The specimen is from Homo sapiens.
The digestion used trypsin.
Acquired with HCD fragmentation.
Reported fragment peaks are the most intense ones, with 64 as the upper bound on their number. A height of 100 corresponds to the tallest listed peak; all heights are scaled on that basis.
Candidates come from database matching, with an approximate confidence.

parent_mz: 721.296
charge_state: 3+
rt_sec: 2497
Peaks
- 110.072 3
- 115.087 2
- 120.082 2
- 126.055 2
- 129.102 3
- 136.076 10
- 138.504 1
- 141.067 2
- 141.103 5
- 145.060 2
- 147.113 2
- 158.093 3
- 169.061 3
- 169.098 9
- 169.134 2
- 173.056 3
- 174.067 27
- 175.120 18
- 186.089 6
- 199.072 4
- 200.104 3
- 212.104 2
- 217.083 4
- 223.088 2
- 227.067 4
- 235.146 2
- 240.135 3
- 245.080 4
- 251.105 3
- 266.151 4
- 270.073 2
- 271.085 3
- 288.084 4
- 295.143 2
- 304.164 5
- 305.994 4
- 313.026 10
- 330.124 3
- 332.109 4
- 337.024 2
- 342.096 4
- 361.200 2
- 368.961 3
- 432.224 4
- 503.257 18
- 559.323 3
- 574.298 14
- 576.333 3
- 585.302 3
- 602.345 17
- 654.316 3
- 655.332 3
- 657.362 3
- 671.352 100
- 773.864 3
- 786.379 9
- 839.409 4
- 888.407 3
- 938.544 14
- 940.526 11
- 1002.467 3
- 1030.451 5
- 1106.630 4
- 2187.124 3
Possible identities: {"(+43.01)-DGDEDSWQALSEDPAAQER": "fairly confident"}
PTMs: carbamylation on the N-terminus | Molecular formula: C87H128N26O39 | Calculated mass: 2160.8832 Da | Protein's organism: Homo sapiens | Precursor neutral mass: 2160.866 Da | Stretches of unproven order: D1-E12
What each peak is: y1 at 175.12, y2 at 304.16, y3 at 432.22, y4 at 503.26, y5 at 574.30, y6 at 671.35, y7 at 786.38, y1-NH3 at 158.09, internal PA-CO at 141.10, internal GD-CO at 145.06, internal PA at 169.10, internal GD at 173.06, internal SE-H2O at 199.07, internal QA at 200.10, internal SE at 217.08, internal DE-H2O at 227.07, internal PAA at 240.14, internal DE at 245.08, internal EDS at 332.11